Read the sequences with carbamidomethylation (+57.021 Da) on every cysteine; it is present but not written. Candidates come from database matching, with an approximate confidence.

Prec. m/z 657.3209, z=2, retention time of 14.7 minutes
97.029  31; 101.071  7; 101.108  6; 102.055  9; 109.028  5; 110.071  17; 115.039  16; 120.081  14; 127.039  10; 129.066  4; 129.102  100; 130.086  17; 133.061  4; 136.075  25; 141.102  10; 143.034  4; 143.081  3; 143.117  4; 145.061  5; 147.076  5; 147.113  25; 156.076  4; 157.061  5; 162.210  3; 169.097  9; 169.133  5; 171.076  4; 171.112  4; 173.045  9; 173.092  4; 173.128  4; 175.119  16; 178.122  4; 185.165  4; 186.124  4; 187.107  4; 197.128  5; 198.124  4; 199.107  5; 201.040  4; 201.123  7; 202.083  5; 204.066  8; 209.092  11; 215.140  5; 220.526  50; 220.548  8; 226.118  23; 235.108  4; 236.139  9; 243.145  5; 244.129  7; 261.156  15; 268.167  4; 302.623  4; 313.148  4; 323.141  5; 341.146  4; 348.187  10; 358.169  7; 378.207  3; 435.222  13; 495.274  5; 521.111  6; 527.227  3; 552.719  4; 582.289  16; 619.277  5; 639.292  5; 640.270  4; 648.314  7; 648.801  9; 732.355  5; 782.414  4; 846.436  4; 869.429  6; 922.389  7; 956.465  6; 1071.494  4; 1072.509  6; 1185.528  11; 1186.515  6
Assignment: KNDSSSIFSSNK (confidence 99%)
Precursor mass error: +1.0 ppm
Explained intensity: 42%
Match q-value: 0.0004
From protein: VPS13 domain-containing protein, putative (PF3D7_1346400, C0H5H6)
Protein positions: 4043-4054
Ion assignments:
129.102,y1-H2O
147.113,y1
226.118,b2-NH3
130.086,y1-NH3
582.289,y5
261.156,y2
120.081,imm. F
435.222,y4
1185.528,y11
348.187,y3
648.801,precursor-NH3(2+)
244.129,y2-NH3
358.169,b3
648.314,precursor-H2O(2+)
869.429,y8
956.465,y9
101.108,a1
732.355,b7
619.277,b6
243.145,b2
341.146,b3-NH3
1071.494,y10
782.414,y7

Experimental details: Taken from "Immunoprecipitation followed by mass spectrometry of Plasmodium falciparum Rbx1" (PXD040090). Species: Plasmodium falciparum 3D7. Interaction partners of the Plasmodium falciparum RING-box protein Rbx1 were identified by Myc-Trap immunoprecipitation from parasites episomally expressing myc-tagged PfRbx1. Wild type D10 parasites processed the same way served as the control, with three experiments each. Experimental condition: treatment: Myc-Trap immunoprecipitation; extract: anti-Myc immunoprecipitate eluate. The proteins had been digested by trypsin. Tandem mass spectra were obtained on Q Exactive HF by means of HCD fragmentation.